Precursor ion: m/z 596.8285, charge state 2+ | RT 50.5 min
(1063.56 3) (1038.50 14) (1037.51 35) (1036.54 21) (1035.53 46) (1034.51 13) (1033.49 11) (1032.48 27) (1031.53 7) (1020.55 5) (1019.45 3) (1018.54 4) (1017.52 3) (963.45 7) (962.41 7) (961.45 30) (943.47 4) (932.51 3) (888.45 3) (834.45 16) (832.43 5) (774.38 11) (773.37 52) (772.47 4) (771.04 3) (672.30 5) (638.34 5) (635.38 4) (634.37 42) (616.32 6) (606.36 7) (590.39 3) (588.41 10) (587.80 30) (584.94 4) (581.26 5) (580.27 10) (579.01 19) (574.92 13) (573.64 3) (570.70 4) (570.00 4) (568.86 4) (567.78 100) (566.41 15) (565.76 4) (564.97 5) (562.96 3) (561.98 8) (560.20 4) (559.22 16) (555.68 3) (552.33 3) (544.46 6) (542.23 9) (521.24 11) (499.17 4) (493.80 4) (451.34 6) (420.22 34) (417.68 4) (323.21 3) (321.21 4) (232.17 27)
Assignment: (tmtpro)-DTIPTEGR
Confidence: 0.99
Explained intensity: 39%
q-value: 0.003
Species: Homo sapiens
Order not shown by the fragments: P4-T5
Ion assignments: 232.17 y2 | 420.22 b1 | 521.24 b2 | 542.23 y5-NH3 | 559.22 y5 | 560.20 y5 isotope | 587.80 prec-H2O^2 | 606.36 a3 | 616.32 b3-H2O | 634.37 b3 | 635.38 b3 isotope | 672.30 y6 | 773.37 y7 | 774.38 y7 isotope | 832.43 b5 | 943.47 b6-H2O | 961.45 b6 | 962.41 b6 isotope | 1018.54 b7 | 1019.45 b7 isotope

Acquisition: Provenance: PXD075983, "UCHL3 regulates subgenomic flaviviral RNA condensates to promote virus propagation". Biological source: Homo sapiens. Conditions of this sample: strain: HEK293; material: streptavidin pulldown of cell lysate; extract: biotinylated proteins (BASU proximity labelling, streptavidin enrichment); mixed conditions: ZIKV sfRNA-BoxB or control RNA motif, Zika virus or mock infection. Peptides were generated by digestion with trypsin. MS instrument: Q Exactive HF | fragmentation: CID. Fragment masses are of low resolution, good to about 0.5 m/z.